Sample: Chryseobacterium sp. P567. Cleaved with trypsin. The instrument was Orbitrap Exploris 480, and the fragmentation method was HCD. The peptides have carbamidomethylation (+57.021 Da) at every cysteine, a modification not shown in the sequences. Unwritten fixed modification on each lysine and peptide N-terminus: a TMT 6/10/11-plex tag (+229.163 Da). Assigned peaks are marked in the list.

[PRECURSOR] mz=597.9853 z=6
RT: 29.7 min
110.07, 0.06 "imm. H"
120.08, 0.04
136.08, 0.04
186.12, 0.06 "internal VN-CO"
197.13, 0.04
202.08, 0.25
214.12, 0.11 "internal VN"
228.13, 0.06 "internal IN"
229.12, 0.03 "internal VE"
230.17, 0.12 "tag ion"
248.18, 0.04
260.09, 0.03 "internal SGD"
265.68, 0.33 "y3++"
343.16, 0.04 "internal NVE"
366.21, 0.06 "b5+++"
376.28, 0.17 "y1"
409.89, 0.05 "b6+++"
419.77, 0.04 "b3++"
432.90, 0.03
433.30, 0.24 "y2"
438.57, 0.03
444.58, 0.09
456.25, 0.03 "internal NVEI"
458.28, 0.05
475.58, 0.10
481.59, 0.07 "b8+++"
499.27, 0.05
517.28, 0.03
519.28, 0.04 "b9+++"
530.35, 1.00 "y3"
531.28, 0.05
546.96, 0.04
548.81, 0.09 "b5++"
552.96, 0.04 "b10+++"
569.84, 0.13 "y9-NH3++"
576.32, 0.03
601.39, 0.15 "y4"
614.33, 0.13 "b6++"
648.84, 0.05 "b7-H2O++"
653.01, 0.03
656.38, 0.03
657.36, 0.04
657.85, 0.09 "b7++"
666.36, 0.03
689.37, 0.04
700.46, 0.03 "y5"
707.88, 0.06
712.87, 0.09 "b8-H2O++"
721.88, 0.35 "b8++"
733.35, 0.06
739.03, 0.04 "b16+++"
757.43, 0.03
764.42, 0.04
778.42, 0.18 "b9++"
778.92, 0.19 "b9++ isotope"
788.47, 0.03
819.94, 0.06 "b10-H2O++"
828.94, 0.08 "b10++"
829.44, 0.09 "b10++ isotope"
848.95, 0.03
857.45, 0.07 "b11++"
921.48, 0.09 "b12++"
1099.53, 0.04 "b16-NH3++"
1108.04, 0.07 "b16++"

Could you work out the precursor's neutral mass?
3581.868 Da, which is the difference m/z − 1.00728 multiplied by 6.

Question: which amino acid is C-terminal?
K, lysine.

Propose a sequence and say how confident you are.
NHKEEMSQLTGQNSGDVNVEINVAPGK, very high, 99%

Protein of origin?
Keratin, type I cytoskeletal 9 (KRT9, P35527, Homo sapiens), residues 291 to 317.

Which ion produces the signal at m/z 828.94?
The ion b10++ accounts for m/z 828.94: the first 10 residues (NHKEEMSQLT), charge 2+.

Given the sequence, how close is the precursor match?
Computed m/z 597.9859, giving -1.0 ppm error.